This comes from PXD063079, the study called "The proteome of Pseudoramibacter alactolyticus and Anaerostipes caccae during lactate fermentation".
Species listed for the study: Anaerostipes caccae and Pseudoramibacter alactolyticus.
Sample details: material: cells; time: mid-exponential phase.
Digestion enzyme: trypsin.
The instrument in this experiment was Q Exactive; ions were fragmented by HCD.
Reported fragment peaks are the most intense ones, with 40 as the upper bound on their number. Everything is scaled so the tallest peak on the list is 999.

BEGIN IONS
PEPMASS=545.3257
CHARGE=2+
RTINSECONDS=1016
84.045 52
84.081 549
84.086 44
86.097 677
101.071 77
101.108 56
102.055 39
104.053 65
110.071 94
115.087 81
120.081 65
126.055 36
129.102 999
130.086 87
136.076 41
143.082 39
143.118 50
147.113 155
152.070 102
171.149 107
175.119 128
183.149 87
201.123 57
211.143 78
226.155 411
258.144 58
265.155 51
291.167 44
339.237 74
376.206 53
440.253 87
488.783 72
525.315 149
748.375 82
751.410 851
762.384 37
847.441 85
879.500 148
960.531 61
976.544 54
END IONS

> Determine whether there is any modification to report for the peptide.
The answer is no.

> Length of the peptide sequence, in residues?
The peptide has 10 residues.

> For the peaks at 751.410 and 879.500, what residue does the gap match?
The spacing of 128.090 matches lysine (K), whose residue mass is 128.095.

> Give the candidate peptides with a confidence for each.
IPKPEPVGPR
Certainty: very high

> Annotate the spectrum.
84.045 imm E-H2O | 84.081 imm K-NH3 | 86.097 imm L/I | 101.108 imm K | 102.055 imm E | 175.119 y1 | 183.149 a2 | 211.143 b2 | 226.155 PK internal | 339.237 b3 | 376.206 y7²⁺ | 440.253 y8²⁺ | 488.783 y9²⁺ | 525.315 y5 | 751.410 y7 | 879.500 y8 | 976.544 y9

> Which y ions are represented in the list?
y1, y5, y7, y8 and y9.

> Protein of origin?
Rubredoxin (HMP0721_1891, E6MIQ6, Pseudoramibacter alactolyticus), residues 581 to 590.